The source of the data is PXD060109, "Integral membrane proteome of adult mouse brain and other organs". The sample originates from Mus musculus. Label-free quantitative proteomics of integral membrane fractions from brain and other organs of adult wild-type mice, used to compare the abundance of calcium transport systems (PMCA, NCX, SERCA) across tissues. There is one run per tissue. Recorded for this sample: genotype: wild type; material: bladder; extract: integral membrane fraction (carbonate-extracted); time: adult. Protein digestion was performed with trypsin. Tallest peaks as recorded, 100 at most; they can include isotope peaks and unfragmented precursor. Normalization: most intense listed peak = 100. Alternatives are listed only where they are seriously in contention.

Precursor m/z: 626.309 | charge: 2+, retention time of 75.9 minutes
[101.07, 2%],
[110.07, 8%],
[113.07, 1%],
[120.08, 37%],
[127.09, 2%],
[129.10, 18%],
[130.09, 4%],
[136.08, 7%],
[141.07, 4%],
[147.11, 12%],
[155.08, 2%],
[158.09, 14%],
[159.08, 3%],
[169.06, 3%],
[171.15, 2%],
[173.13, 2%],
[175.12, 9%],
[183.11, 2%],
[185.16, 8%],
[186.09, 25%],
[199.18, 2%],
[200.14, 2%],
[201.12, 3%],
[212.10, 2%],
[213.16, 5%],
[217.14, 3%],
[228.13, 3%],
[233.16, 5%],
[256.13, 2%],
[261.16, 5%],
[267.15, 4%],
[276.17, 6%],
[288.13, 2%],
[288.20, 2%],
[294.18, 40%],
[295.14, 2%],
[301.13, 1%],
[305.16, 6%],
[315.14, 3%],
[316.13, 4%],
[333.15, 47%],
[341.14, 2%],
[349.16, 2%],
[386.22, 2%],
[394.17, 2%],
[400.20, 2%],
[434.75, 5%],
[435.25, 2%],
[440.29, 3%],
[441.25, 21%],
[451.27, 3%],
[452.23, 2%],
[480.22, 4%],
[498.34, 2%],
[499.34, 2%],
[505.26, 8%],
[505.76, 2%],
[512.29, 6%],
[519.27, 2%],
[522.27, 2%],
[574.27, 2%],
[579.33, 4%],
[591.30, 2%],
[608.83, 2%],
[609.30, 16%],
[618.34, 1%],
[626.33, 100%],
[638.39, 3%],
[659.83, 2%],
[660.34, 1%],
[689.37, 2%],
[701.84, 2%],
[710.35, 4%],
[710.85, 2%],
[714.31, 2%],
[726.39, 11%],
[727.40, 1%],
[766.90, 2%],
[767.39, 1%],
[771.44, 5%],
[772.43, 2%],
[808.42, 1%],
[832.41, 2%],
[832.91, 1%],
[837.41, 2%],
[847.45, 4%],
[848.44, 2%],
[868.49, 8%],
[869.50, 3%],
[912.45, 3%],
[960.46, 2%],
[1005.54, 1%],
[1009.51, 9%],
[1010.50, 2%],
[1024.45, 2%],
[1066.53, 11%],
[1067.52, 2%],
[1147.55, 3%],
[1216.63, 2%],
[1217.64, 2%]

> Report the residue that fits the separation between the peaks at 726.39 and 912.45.
They sit 186.06 apart, and that matches glutamate (E) with carbamidomethylation (residue mass 186.06).

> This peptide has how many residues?
10 residues in total.

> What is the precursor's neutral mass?
Using (m/z − 1.00728) × 2, the mass is 1250.603 Da.

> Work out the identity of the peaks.
101.07 [imm. Q] | 120.08 [imm. F] | 136.08 [imm. Y] | 158.09 [a2] | 169.06 [b2-NH3] | 175.12 [y1] | 186.09 [b2] | 288.20 [y2] | 341.14 [internal GPE[Carbamidomethyl]] | 451.27 [y3] | 505.26 [y7^2] | 505.76 [y7^2 M+1] | 579.33 [y4] | 726.39 [y5] | 727.40 [y5 M+1] | 912.45 [y6] | 1009.51 [y7] | 1010.50 [y7 M+1] | 1066.53 [y8]

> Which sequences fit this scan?
NAGPE[Carbamidomethyl]FQYIR
Conf.: probable, 90%

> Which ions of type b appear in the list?
b2.

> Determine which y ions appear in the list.
y1, y2, y3, y4, y5, y6, y7 and y8.